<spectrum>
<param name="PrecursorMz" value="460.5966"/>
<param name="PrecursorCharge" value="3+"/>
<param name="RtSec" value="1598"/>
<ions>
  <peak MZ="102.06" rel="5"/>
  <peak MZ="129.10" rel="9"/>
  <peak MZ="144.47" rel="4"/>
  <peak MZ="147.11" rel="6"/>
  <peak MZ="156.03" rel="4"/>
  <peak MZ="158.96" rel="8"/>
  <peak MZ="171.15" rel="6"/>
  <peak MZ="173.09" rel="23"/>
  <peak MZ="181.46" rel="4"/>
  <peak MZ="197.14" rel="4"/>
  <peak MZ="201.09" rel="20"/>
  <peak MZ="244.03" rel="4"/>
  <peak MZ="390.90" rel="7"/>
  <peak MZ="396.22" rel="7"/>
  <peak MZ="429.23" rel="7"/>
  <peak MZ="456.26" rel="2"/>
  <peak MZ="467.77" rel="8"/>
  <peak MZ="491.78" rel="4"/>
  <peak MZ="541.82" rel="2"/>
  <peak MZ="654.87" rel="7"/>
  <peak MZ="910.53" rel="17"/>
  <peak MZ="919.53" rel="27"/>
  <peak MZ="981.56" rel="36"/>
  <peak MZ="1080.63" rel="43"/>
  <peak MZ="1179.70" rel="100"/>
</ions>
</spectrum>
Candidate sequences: {"AEVVAHGRGEKVK": "very strong, 99%"}
Mods: none
Chemical formula: C59H102N20O18
Bonds covered: 6 of 12
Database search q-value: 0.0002
Assignments: {"102.06": "imm E", "129.10": "y1-H2O", "147.11": "y1", "173.09": "a2", "201.09": "b2", "654.87": "y12²⁺", "910.53": "y8", "981.56": "y9", "1080.63": "y10", "1179.70": "y11"}

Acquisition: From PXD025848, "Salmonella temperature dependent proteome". Source species: Salmonella enterica subsp. enterica serovar Typhimurium str. 14028S. Conditions of this sample: strain: 14028s (NCTC 12023); genotype: wild type; material: whole cell lysate; treatment: growth temperature 20 °C; medium: LB medium. The proteins underwent trypsin digestion. Acquisition instrument: Q Exactive.